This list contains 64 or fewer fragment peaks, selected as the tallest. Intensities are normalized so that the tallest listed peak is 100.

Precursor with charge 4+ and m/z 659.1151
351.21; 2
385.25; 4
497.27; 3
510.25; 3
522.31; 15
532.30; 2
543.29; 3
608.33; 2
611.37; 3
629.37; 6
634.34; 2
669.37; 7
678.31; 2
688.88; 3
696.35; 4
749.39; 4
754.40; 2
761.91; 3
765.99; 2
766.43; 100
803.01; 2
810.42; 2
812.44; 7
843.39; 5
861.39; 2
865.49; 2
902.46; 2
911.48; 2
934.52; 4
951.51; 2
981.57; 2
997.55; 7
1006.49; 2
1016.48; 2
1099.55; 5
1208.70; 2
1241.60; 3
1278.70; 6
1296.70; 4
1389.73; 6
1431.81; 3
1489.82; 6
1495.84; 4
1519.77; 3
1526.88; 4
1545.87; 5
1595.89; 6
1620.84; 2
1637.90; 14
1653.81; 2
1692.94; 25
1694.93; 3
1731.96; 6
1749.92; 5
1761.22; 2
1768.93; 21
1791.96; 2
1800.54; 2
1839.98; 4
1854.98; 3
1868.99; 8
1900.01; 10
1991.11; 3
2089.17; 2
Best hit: FPGQLNADLRKLAVNMVPFPRLH
Reliability: 90%
Theoretical neutral mass: 2632.4424 Da; Error: -4.2 ppm; Bond coverage: 7 of 22; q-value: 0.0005
Peak identities: y4 (522.31), b5 (543.29), y5 (669.37), y12-NH3(2+) (688.88), y6-NH3 (749.39), y6 (766.43), b8 (843.39), y7 (865.49), b17(2+) (934.52), b15-NH3 (1620.84), b15 (1637.90), b16 (1768.93)

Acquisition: The sample was prepared from Mus musculus. Protease treatment was omitted before the peptides were measured. Instrument for these spectra: timsTOF Pro.